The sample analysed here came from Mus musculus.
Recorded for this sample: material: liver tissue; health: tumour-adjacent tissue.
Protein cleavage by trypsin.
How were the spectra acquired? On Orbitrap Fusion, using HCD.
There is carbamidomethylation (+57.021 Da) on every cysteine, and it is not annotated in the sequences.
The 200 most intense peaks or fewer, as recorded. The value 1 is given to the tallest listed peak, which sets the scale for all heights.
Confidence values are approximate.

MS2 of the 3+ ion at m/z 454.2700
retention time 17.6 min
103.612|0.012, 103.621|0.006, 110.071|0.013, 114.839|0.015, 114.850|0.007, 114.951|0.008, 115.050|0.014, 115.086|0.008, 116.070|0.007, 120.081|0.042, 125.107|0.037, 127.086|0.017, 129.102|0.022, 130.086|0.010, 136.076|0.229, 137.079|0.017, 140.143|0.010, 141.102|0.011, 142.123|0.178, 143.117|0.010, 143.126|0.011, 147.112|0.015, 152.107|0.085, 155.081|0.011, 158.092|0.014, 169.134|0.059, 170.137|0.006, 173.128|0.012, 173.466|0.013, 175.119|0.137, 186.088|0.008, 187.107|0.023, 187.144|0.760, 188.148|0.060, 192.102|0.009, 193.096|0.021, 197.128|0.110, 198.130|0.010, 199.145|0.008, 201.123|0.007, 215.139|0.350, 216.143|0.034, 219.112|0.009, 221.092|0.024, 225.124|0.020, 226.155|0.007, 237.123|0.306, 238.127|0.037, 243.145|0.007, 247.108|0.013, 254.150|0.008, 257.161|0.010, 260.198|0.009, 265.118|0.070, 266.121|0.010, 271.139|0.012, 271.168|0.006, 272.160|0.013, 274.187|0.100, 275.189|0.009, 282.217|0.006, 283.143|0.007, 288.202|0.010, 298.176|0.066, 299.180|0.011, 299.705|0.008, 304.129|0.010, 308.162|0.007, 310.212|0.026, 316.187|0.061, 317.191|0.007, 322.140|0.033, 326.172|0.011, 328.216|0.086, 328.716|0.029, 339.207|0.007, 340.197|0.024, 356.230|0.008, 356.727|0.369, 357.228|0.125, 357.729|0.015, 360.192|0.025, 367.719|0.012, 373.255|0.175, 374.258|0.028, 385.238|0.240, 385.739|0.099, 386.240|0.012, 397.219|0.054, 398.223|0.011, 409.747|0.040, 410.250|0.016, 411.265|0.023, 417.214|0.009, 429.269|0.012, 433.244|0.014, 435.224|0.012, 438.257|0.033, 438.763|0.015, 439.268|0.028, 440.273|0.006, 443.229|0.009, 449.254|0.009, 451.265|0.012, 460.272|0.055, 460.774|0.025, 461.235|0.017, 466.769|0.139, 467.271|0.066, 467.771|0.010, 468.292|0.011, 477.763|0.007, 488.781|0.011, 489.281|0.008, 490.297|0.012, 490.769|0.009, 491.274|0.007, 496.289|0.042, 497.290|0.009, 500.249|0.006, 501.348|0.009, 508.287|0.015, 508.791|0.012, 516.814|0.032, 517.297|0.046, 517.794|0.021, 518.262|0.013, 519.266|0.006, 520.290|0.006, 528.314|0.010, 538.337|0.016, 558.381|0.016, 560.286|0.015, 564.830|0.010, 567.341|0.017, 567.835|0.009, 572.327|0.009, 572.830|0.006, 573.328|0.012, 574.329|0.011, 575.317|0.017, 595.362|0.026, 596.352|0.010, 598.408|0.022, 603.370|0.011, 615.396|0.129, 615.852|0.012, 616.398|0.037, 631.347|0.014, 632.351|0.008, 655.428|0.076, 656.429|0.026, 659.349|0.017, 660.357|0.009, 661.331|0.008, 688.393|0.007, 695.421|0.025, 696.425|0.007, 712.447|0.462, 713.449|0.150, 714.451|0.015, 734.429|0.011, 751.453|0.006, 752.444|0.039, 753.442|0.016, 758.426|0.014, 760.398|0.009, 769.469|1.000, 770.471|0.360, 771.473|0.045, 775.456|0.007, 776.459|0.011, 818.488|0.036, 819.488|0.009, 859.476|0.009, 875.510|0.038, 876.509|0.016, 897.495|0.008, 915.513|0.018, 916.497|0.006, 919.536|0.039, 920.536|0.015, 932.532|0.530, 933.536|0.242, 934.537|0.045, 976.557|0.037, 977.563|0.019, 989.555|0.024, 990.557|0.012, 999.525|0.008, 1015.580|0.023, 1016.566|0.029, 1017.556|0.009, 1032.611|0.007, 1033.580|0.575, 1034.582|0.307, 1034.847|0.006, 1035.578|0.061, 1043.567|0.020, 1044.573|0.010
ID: LTITYGPK(gg)VVR
Match probability: 0.99
Elemental formula: C62H105N17O17; Theoretical neutral mass: 1359.7874 Da; Share of listed intensity explained: 80%; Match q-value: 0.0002; From protein: Fatty acid-binding protein, liver (Fabp1, P12710); Protein's organism: Mus musculus; Order not fixed by the main ion series: L1-T2
Fragment matches:
int GP-CO 127.086
Imm-Y 136.076
Imm-Y isotope 137.079
int GP 155.081
y1-NH3 158.092
y1 175.119
a2 187.144
a2 isotope 188.148
int YG-CO 193.096
b2-H2O 197.128
b2-H2O isotope 198.130
int VV 199.145
b2 215.139
b2 isotope 216.143
int YG 221.092
int TY-CO 237.123
int TY-CO isotope 238.127
int TY-H2O 247.108
y2-NH3 257.161
int TY 265.118
int TY isotope 266.121
y2 274.187
y2 isotope 275.189
int TIT-H2O 298.176
int TIT-H2O isotope 299.180
int TYG-H2O 304.129
b3-H2O 310.212
int TIT 316.187
int TIT isotope 317.191
int TYG 322.140
int PK(gg) 340.197
y3-NH3 356.230
y5++ 356.727
y5++ isotope 357.228
y5++ 2nd isotope 357.729
y3 373.255
y3 isotope 374.258
y6++ 385.238
y6++ isotope 385.739
y6++ 2nd isotope 386.240
int GPK(gg) 397.219
int GPK(gg) isotope 398.223
b4-H2O 411.265
b4 429.269
int ITYG 435.224
int PK(gg)V 439.268
int PK(gg)V isotope 440.273
y7++ 466.769
y7++ isotope 467.271
y7++ 2nd isotope 467.771
int GPK(gg)V 496.289
int GPK(gg)V isotope 497.290
y8-H2O++ 508.287
y8-H2O++ isotope 508.791
y8++ 517.297
y8++ isotope 517.794
int PK(gg)VV 538.337
int YGPK(gg) 560.286
y9-H2O++ 564.830
y4 615.396
y10-NH3++ 615.852
y4 isotope 616.398
b6-H2O 631.347
b6-H2O isotope 632.351
y5-NH3 695.421
y5-NH3 isotope 696.425
y5 712.447
y5 isotope 713.449
y5 2nd isotope 714.451
y6-NH3 752.444
y6-NH3 isotope 753.442
y6 769.469
y6 isotope 770.471
y6 2nd isotope 771.473
y7-NH3 915.513
y7 932.532
y7 isotope 933.536
y7 2nd isotope 934.537
y8 1033.580
y8 isotope 1034.582
y8 2nd isotope 1035.578